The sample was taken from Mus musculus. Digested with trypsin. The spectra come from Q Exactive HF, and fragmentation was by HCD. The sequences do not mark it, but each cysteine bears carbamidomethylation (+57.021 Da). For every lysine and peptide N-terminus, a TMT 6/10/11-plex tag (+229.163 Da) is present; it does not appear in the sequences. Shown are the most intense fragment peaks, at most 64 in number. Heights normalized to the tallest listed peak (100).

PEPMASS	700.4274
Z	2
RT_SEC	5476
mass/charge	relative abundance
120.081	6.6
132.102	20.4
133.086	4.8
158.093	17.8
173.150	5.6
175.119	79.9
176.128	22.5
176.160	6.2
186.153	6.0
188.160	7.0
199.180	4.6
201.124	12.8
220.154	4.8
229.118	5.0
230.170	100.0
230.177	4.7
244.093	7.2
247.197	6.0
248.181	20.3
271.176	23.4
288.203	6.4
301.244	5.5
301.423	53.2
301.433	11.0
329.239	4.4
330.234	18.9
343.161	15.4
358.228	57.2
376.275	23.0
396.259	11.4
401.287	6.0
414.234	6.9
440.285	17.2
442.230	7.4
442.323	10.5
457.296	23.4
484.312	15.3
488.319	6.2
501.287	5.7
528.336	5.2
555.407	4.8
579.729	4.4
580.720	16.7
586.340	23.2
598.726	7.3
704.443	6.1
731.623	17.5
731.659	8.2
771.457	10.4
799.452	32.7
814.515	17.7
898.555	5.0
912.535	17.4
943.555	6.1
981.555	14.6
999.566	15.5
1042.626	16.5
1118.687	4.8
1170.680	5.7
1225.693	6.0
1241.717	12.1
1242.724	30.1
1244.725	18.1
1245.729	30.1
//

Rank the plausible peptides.
QVENVLSLLR - 99%

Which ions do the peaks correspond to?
{"175.12": "y1", "288.20": "y2", "401.29": "y3", "488.32": "y4", "814.52": "y7", "943.56": "y8", "1042.63": "y9", "358.23": "b1", "457.30": "b2", "586.34": "b3", "799.45": "b5", "912.54": "b6", "999.57": "b7", "158.09": "y1-NH3", "271.18": "y2-NH3", "981.56": "b7-H2O", "330.23": "a1", "771.46": "a5", "343.16": "VEN internal", "414.23": "NVLS internal", "442.23": "VENV internal", "230.17": "cleaved tag"}

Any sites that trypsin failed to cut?
None were missed.

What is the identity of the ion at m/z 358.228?
The signal at m/z 358.228 is annotated b1: the first residue (Q), charge 1+.

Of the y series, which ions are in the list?
y1, y2, y3, y4, y7, y8 and y9.